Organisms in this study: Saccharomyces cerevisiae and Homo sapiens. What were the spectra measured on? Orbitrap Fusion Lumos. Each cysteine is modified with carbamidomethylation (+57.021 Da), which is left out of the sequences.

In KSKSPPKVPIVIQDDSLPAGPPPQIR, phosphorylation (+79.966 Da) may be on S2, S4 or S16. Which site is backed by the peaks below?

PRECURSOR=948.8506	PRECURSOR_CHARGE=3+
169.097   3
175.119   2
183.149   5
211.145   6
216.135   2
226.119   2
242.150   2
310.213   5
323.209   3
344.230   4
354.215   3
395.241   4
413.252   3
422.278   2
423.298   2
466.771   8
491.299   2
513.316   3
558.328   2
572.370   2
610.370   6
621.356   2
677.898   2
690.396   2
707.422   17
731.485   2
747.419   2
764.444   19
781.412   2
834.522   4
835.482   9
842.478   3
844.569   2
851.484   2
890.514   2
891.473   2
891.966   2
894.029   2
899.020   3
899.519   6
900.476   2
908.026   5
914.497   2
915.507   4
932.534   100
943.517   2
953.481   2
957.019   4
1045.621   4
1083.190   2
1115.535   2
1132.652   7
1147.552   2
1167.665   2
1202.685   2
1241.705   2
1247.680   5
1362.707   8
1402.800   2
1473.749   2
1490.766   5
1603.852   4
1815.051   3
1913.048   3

Compatible with b2 at 216.135 and b3 at 344.230: S4. Not compatible: S2. Modification at S4 explains y11 at 1132.652, y13 at 1362.707 and y14 at 1490.766; modification at S16 does not. It sits on S4: KSKS(ph)PPKVPIVIQDDSLPAGPPPQIR.

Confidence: 0.98
Assigned peaks:
ion	m/z
PA internal	169.097
y1	175.119
PI-CO internal	183.149
PI internal	211.145
b2	216.135
PQ internal	226.119
IQ internal	242.150
VPI internal	310.213
PPK internal	323.209
b3	344.230
y6++	354.215
b4-H3PO4	413.252
PPKV internal	422.278
PIVI internal	423.298
y9++	466.771
y4	513.316
b11-H3PO4++	572.370
y5	610.370
b11++	621.356
b12++	677.898
y6-NH3	690.396
y6	707.422
y7-NH3	747.419
y7	764.444
b8-H3PO4	834.522
y8	835.482
b16-H3PO4++	851.484
b16-H2O++	891.473
b16-NH3++	891.966
b16++	900.476
b17-H3PO4++	908.026
b8-H2O	914.497
y9-NH3	915.507
y9	932.534
b17++	957.019
y10	1045.621
y11	1132.652
y22++	1167.665
b11	1241.705
y12	1247.680
y13	1362.707
y14-NH3	1473.749
y14	1490.766
y15	1603.852
b17-H3PO4	1815.051